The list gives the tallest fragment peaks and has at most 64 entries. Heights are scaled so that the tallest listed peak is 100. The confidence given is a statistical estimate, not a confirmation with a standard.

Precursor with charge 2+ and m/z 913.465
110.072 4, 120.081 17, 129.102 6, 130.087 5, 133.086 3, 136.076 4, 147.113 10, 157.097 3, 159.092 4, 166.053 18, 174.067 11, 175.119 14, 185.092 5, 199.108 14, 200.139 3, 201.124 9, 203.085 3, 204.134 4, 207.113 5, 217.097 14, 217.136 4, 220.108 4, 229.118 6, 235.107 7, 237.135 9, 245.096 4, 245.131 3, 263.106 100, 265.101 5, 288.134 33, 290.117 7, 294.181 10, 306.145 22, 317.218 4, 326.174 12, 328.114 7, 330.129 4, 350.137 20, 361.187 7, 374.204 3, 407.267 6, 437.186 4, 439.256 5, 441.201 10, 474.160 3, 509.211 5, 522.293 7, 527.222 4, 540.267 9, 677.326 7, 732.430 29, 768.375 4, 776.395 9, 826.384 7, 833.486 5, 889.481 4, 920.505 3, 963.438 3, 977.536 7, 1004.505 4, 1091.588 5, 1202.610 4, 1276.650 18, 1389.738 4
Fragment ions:
mz,ion
288.13,b3-H2O+
732.43,y6+
306.15,b3+
1276.65,y12+
120.08,imm(F)
217.10,b2-H2O+
147.11,y1+
294.18,y2+
522.29,y4+
290.12,internal SAM
977.54,y9+
235.11,b2+
407.27,y3+
129.10,y1-H2O+
833.49,y7+
130.09,y1-NH3+
439.26,internal PLDL
207.11,a2+
1091.59,y10+
437.19,b4+
1202.61,y11-NH3+
1389.74,y13+
920.51,y8+
Possible sequences:
- FSAMLGQNGSTPLDLFK (confident)
Modifications: none
Backbone bonds with an ion: 13 of 16
Precursor neutral mass: 1824.915 Da
Residues whose order the peaks leave open: F1-S2, G6-Q7, P12-L13

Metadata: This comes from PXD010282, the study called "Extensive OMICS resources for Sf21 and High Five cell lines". The study covers Spodoptera frugiperda and Trichoplusia ni. Digestion protease: trypsin. Where isotope peaks gave a fragment's charge, it was converted to its singly charged m/z.